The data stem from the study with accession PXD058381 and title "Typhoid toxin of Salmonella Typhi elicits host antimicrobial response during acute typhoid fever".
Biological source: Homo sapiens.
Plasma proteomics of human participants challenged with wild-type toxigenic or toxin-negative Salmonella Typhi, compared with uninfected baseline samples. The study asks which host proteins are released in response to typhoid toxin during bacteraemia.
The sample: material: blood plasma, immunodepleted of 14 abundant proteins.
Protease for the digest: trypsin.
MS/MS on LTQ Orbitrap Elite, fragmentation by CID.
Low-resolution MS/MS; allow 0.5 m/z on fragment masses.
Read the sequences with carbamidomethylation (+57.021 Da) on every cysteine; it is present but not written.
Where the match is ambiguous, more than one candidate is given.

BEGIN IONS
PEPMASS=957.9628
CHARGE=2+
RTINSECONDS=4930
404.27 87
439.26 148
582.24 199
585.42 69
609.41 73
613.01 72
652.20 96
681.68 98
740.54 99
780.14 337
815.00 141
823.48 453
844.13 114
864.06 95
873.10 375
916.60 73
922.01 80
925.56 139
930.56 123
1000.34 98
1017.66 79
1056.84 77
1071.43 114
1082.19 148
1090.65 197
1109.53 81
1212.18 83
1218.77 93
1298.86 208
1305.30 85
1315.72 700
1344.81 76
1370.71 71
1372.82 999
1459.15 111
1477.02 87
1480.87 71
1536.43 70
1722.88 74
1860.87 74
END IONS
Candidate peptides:
1) GLVSWGPQCGTYGLYTR	99%
Mods: only the fixed ones | Formula: C86H127N23O25S | Cleavages seen: 10 of 16 | Protein: Complement C1s subcomponent (C1S, P09871) | Location: 651-667
Matched peaks: y12+ (1372.82) | y11+ (1315.72) | y14++ (823.48) | y15++ (873.10) | y13++ (780.14) | b6-H2O+ (582.24) | y9+ (1090.65) | y3+ (439.26) | y8+ (930.56) | y15-H2O++ (864.06) | y10+ (1218.77) | b14+ (1477.02) | b16-H2O+ (1722.88) | y5+ (609.41)